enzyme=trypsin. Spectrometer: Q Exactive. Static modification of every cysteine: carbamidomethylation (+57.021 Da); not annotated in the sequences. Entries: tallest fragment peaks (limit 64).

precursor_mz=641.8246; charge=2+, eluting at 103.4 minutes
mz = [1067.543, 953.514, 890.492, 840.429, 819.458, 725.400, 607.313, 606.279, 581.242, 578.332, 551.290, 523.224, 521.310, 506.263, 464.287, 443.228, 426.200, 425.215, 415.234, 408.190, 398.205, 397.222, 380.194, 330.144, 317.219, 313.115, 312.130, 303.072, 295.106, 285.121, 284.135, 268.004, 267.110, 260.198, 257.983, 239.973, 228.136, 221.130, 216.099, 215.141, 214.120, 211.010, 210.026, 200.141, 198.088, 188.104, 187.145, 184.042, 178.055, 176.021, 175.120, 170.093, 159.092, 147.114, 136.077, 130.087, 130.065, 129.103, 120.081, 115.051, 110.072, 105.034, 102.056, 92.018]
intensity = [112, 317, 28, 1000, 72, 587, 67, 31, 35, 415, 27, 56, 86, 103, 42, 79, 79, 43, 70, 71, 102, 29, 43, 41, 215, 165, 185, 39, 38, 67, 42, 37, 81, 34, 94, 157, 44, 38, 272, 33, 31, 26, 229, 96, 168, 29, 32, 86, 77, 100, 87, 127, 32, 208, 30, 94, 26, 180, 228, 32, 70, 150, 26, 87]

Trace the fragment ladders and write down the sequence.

Precursor m/z 641.8246, charge 2+, neutral mass 1281.635 Da.

From a start of water plus a proton (19.018), the y ions read from the C-terminal end:
y1 147.114: +128.096 = K
y2 260.198: +113.084 = L/I
y3 317.219: +57.021 = G
y4 464.287: +147.068 = F
y5 521.310: +57.023 = G
y6 578.332: +57.022 = G
y7 725.400: +147.068 = F
y8 840.429: +115.029 = D
y9 953.514: +113.085 = L/I
Step from the last y ion to MH+: 329.13 = residues left unassigned

Take a proton (1.007) as the start and read the b series from the N-terminus:
b 115.051: +114.044 = perhaps N, or G + G
b 216.099: +101.048 = T
b 330.144: +114.045 = N
b 443.228: +113.084 = L/I

That gives [114.044]TNLDFGGFGLK; these steps do not settle the rest. L = Leu or Ile.

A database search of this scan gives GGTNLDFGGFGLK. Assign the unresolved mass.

GG accounts for the 114.044 gap (calc. 114.043).
The peptide's calculated mass is 1281.635 Da.

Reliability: 99%
Ions assigned: 147.114 [y1], 260.198 [y2], 317.219 [y3], 464.287 [y4], 521.310 [y5], 578.332 [y6], 725.400 [y7], 840.429 [y8], 953.514 [y9], 115.051 [b2], 216.099 [b3], 330.144 [b4], 443.228 [b5], 129.103 [y1-H2O], 130.087 [y1-NH3], 198.088 [b3-H2O], 312.130 [b4-H2O], 313.115 [b4-NH3], 425.215 [b5-H2O], 426.200 [b5-NH3], 188.104 [a3], 415.234 [a5], 200.141 [int. NL-CO], 228.136 [int. NL], 120.081 [immonium F]